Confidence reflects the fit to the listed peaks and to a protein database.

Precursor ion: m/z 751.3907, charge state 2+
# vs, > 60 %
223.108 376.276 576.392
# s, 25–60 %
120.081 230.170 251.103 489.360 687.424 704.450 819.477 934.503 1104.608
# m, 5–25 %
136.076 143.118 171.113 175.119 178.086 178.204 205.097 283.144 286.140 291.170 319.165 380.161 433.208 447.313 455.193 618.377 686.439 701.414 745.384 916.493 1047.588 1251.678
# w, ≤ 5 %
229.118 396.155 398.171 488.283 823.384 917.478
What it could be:
1) SYFGLDDQSIK[TMT6plex] (near certain, 99%)
Formula: C65[13C]4H105N14[15N]O22 | Mass error: +0.4 ppm | Bonds covered: 9 of 10 | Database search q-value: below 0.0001 | Taxon: Mus musculus
Fragment assignments: 120.08 is immonium F | 136.08 is immonium Y | 143.12 is int(GL-28) | 171.11 is int(GL) | 205.10 is int(FG) | 223.11 is a2 | 229.12 is int(LD) | 230.17 is intact tag | 251.10 is b2 | 286.14 is int(GLD) | 376.28 is y1 | 380.16 is b3-18 | 398.17 is b3 | 433.21 is int(FGLD) | 455.19 is b4 | 489.36 is y2 | 576.39 is y3 | 686.44 is y4-18 | 687.42 is y4-17 | 704.45 is y4 | 819.48 is y5 | 916.49 is y6-18 | 917.48 is y6-17 | 934.50 is y6 | 1047.59 is y7 | 1104.61 is y8 | 1251.68 is y9

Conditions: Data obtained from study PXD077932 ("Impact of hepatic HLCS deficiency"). The specimen is from Mus musculus. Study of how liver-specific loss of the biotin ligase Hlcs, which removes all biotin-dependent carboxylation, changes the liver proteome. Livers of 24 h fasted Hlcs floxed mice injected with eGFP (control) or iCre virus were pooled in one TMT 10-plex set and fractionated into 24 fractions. Sample details: run type: fraction series; material: liver; genotype: Hlcs floxed; time: 24 h fasted; tmt mix: eGFP-injected control and iCre-injected Hlcs liver knockout; fraction: 16. Peptides were produced with trypsin as the protease. Acquisition details: instrument Orbitrap Fusion Lumos, fragmentation HCD.